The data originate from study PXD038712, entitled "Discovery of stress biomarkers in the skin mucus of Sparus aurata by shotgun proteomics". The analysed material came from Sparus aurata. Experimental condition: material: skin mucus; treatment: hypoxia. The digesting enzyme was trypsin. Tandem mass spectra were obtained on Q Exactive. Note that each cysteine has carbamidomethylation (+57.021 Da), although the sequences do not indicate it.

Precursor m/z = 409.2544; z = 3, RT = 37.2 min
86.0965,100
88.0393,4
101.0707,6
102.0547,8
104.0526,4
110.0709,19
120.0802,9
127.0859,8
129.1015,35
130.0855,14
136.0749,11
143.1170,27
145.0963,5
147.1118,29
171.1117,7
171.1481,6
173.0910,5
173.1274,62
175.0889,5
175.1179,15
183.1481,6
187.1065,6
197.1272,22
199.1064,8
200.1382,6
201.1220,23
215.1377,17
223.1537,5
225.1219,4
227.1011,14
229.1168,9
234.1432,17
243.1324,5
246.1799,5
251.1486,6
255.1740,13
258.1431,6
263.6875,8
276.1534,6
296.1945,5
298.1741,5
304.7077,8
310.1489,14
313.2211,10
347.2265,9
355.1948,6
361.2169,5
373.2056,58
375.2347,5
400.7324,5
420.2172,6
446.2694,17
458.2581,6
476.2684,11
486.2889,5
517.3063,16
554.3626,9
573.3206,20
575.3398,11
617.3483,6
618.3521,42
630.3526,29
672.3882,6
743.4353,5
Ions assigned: y1+ (147.1118); y2+ (276.1534); y3+ (373.2056); y3++ (187.1065); y4+ (486.2889); y5+ (573.3206); y6+ (672.3882); b2++ (129.1015); b5+ (554.3626); y1-NH3+ (130.0855); y2-H2O+ (258.1431); y3-H2O+ (355.1948); int. PSL (298.1741); immonium L/I (86.0965); immonium E (102.0547)
Putative peptide: KKPSLVSLPEK (prob. 0.99)
Modifications: none | Chemical formula: C56H100N14O16 | Calculated monoisotopic mass: 1224.7442 Da | Error: -2.3 ppm | Protein match: Regulator of chromosome condensation 1 (RCC1, A0A671W5U6) | Measured neutral mass: 1224.741 Da | Residues whose order the peaks leave open: P3-L5
Further peaks fit a co-eluting peptide: SLTAALSR, charge 2, m/z 409.74; its peaks: y1+ (175.1179); b2+ (201.1220); y3+ (375.2347); y4+ (446.2694); y5+ (517.3063); y6+ (618.3521)